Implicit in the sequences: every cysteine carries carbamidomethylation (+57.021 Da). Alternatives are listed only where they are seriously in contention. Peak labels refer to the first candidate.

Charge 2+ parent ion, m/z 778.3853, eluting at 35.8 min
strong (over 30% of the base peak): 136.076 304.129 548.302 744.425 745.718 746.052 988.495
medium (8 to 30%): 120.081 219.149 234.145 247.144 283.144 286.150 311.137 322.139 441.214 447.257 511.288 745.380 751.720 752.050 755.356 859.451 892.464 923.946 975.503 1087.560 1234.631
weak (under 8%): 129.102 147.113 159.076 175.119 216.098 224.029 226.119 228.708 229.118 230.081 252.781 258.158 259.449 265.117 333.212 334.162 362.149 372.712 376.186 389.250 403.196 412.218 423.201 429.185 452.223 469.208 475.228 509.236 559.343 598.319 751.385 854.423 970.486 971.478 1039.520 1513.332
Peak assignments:
y1 +K: 147.11
y2 +S: 234.15
y3 +V: 333.21
y4 +N: 447.26
y5 +T: 548.30
y7 +PV: 744.43
y7++: 372.71
y8 +D: 859.45
y9 +E: 988.50
y10 +V: 1087.56
y11 +F: 1234.63
b2 +GT: 159.08
b3 +Y: 322.14
b4 +F: 469.21
y1-H2O: 129.10
y9-H2O: 970.49
b3-H2O: 304.13
a4: 441.21
internal-TN: 216.10
internal-FV-CO: 219.15
internal-VE: 229.12
internal-FV: 247.14
internal-TY: 265.12
internal-YF-CO: 283.14
internal-YF: 311.14
internal-FVE: 376.19
internal-PVTN: 412.22
internal-PVTNV: 511.29
internal-PVTNVS: 598.32
imm F: 120.08
imm Y: 136.08
Ranked matches: {"GTYFVEDPVTNVSK": 0.99}
Modifications: none; Monoisotopic mass: 1554.7566 Da; Precursor error: -0.3 ppm; Matched intensity: 69%; Bond coverage: 11 of 13; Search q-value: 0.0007

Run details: Protease: trypsin. These spectra were measured on Orbitrap Fusion.